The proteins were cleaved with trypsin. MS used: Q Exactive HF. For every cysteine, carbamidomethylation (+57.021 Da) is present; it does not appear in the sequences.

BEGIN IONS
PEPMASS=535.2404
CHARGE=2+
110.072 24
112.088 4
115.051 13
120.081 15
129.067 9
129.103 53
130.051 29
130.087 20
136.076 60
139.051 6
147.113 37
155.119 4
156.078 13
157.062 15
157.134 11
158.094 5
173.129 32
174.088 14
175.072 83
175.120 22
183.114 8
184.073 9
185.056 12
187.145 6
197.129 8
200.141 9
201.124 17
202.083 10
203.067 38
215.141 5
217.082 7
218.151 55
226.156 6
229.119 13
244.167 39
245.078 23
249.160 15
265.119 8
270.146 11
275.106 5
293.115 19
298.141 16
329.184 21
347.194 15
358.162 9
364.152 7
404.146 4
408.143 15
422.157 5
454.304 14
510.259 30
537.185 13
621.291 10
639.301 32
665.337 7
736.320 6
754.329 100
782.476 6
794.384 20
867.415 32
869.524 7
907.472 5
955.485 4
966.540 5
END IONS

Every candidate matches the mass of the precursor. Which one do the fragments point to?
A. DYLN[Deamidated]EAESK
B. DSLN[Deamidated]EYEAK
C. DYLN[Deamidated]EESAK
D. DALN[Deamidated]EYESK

Select B (DSLN[Deamidated]EYEAK). b and y ions matched in the spectrum: 1 for A, 8 for B, 2 for C and 1 for D.

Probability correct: 0.99
Matched peaks:
- y6, 754.329
- a2, 175.072
- Imm-Y, 136.076
- y2, 218.151
- y1-H2O, 129.103
- b2, 203.067
- y1, 147.113
- y5, 639.301
- y7, 867.415
- y4, 510.259
- internal-N[Deamidated]E, 245.078
- y3-H2O, 329.184
- y1-NH3, 130.087
- internal-EY, 293.115
- y2-NH3, 201.124
- b3-H2O, 298.141
- y3, 347.194
- internal-N[Deamidated]EY, 408.143
- internal-N[Deamidated]EYE, 537.185
- internal-LN[Deamidated], 229.119
- b2-H2O, 185.056
- y5-H2O, 621.291
- y2-H2O, 200.141
- internal-LN[Deamidated]E, 358.162
- internal-EY-CO, 265.119
- internal-N[Deamidated]E-CO, 217.082
- internal-YEA, 364.152
- y6-H2O, 736.320
- internal-EYE, 422.157
- internal-EY-H2O, 275.106
- internal-EYE-H2O, 404.146